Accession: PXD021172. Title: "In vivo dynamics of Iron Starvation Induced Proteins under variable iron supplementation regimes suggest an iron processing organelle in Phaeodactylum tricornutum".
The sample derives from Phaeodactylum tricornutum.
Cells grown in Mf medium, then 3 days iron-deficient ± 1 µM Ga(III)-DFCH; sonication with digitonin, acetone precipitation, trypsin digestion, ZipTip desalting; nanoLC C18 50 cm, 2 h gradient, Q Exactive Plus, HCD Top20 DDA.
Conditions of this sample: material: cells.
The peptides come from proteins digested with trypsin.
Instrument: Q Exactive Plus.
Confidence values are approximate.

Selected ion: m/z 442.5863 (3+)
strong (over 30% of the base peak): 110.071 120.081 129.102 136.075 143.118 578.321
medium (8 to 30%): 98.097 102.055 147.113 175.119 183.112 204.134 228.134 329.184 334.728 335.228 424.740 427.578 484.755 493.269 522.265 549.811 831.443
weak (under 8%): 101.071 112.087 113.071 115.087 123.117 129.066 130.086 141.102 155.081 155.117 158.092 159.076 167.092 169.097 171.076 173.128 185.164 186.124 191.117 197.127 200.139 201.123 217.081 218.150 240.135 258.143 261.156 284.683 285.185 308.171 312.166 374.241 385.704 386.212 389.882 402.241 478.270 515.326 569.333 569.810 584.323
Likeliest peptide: [+57.0215]-LGLHGLRPSYR
Estimated confidence: 85%
Chemical formula: C59H96N20O15; Error: +0.5 ppm; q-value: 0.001; Species: Phaeodactylum tricornutum; Measured neutral mass: 1324.737 Da
Labelled peaks: y1 (175.12), y4 (522.27), y7 2+ (424.74), y8 2+ (493.27), y8 3+ (329.18), y9 2+ (549.81), y10 2+ (578.32), b2 (228.13), y1-NH3 (158.09), y7-NH3 (831.44), y8-NH3 2+ (484.76), y10-NH3 2+ (569.81), a1 (143.12), a2 (200.14), internal GLH (308.17), imm H (110.07), imm R-NH3 (112.09), imm Y (136.08)